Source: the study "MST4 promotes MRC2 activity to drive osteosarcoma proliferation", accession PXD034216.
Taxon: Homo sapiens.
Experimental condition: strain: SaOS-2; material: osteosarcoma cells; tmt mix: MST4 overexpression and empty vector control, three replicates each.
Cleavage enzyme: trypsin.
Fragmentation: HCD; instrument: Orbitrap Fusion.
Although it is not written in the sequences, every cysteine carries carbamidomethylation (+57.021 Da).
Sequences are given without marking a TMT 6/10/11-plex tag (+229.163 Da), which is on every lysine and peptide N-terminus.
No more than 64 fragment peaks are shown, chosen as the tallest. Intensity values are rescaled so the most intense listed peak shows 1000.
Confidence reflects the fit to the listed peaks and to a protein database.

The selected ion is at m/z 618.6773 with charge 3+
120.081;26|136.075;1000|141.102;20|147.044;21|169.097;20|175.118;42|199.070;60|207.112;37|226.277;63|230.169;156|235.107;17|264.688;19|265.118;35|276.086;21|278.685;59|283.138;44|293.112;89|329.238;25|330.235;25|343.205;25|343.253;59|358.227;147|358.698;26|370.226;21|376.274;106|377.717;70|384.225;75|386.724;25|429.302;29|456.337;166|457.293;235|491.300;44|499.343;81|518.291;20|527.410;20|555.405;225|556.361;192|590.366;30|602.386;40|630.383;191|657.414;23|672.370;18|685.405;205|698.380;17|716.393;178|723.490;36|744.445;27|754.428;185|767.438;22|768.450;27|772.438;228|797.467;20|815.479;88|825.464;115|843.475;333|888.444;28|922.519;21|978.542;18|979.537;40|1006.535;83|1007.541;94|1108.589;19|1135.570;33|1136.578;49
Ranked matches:
- LLVPANEGDPTETLR - 90%
Molecular formula: C78[13C]4H137N20[15N]O27 | Cleavages seen: 8 of 14 | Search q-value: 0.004 | Protein match: Tumor necrosis factor receptor superfamily member 10B (TNFRSF10B, O14763) | Residues: 325-339 | Precursor neutral mass: 1853.010 Da | Order not fixed by the main ion series: P4-A5, N6-E7, G8-D9, P10-T11, E12-L14
Ion assignments: 175.12 (y1), 230.17 (intact tag), 343.25 (b1), 358.70 (y6^2), 456.34 (b2), 518.29 (y4), 527.41 (a3), 555.41 (b3), 698.38 (y6-18), 716.39 (y6), 723.49 (b5), 888.44 (y8)